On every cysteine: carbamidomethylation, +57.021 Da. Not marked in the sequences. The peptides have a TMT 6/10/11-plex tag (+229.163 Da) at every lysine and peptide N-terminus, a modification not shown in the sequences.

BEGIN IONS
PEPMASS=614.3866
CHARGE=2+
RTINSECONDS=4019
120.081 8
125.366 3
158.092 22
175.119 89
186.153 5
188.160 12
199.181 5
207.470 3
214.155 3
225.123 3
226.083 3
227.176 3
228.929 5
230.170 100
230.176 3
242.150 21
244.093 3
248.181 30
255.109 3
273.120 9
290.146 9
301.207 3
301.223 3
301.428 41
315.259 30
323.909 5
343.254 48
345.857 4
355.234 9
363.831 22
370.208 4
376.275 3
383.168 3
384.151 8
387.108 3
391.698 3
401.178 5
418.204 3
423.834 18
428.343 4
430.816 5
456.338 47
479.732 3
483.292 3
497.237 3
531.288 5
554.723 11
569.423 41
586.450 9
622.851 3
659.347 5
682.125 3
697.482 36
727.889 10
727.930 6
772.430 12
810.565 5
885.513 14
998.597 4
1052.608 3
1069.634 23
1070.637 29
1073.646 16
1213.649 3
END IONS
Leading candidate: LLLQLQDR
Assignment confidence: 0.99
Mods: only the fixed ones; Molecular formula: C52[13C]4H99N14[15N]O15; Calculated monoisotopic mass: 1226.7550 Da; Mass error: +3.0 ppm; Cleavages seen: 7 of 7; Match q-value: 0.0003; Protein's organism: Mus musculus
Ion assignments:
whole tag: 230.170
y1: 175.119
b1: 343.254
b2: 456.338
b3: 569.423
b4: 697.482
a1: 315.259
y1-NH3: 158.092
LQ internal: 242.150
y7: 885.513
y6: 772.430
y2-NH3: 273.120
y2: 290.146
LLQ internal: 355.234
LL-CO internal: 199.181
b5: 810.565
y3-NH3: 401.178
y4: 531.288
y5: 659.347
QLQ internal: 370.208
a2: 428.343
y3: 418.204
LQ-CO internal: 214.155
QD internal: 244.093
LQLQ internal: 483.292
LL internal: 227.176

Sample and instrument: This one is from Mus musculus. The protein sample was treated with trypsin for digestion. Peptides were fragmented with HCD and the spectra were recorded on Q Exactive HF.